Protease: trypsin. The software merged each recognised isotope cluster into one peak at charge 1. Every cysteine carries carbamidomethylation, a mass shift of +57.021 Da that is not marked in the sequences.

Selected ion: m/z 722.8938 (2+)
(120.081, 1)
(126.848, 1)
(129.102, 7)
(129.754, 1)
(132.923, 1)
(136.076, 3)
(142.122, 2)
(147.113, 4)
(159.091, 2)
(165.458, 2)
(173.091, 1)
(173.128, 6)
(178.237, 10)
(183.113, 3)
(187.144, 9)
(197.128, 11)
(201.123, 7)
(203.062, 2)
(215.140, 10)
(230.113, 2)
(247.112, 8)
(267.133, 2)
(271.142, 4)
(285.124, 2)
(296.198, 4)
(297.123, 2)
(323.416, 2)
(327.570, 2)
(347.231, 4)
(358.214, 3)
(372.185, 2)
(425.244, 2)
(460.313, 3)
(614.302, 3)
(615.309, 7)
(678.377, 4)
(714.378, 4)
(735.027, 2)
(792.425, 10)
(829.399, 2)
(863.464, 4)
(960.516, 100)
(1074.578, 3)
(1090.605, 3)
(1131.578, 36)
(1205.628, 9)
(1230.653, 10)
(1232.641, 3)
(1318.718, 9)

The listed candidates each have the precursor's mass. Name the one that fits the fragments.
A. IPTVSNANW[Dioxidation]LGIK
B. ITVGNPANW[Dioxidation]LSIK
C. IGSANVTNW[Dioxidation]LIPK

B, peptide ITVGNPANW[Dioxidation]LSIK. Matching the b and y ions to the spectrum gives 1 for A, 10 for B and 1 for C.

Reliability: 90%
Peak assignments: y1+ at 147.113, y3+ at 347.231, y4+ at 460.313, y5+ at 678.377, y6+ at 792.425, y7+ at 863.464, y8+ at 960.516, y10+ at 1131.578, y11+ at 1230.653, b2+ at 215.140, y1-H2O+ at 129.102, b2-H2O+ at 197.128, b3-H2O+ at 296.198, a2+ at 187.144, p-NH3++ at 714.378, int TV-CO at 173.128, int TV-H2O at 183.113, int TV at 201.123, int VGN at 271.142, int TVGN at 372.185, immonium W at 159.091